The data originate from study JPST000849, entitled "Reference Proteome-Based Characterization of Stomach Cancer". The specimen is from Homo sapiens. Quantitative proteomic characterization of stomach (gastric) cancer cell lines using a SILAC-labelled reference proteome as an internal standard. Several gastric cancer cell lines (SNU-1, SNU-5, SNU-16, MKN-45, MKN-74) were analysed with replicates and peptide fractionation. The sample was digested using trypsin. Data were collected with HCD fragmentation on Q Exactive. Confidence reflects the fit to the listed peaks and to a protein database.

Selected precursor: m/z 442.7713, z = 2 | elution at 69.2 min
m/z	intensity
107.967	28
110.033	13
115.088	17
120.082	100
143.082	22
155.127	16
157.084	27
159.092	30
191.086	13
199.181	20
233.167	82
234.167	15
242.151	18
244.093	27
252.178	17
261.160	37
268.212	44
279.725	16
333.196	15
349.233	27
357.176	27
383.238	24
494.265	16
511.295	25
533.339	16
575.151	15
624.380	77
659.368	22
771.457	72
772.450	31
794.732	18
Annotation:
mz,ion
155.127,y1 +K[Label:13C(6)15N(2)]
268.212,y2 +I
383.238,y3 +D
511.295,y4 +Q
624.380,y5 +L
771.457,y6 +F
261.160,b2 +IF
494.265,y4-NH3
233.167,a2
242.151,int LQ
244.093,int QD
357.176,int LQD
120.082,F immonium
Candidate: IFLQDIK[Label:13C(6)15N(2)]
Posterior probability: 0.99
Modified residues: a heavy SILAC label on K7 | Calculated mass: 883.5259 Da | Precursor error: +2.5 ppm | Backbone bonds with an ion: 6 of 6 | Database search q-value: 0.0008 | Organism: Homo sapiens | Observed mass: 883.528 Da | Residues whose order the peaks leave open: none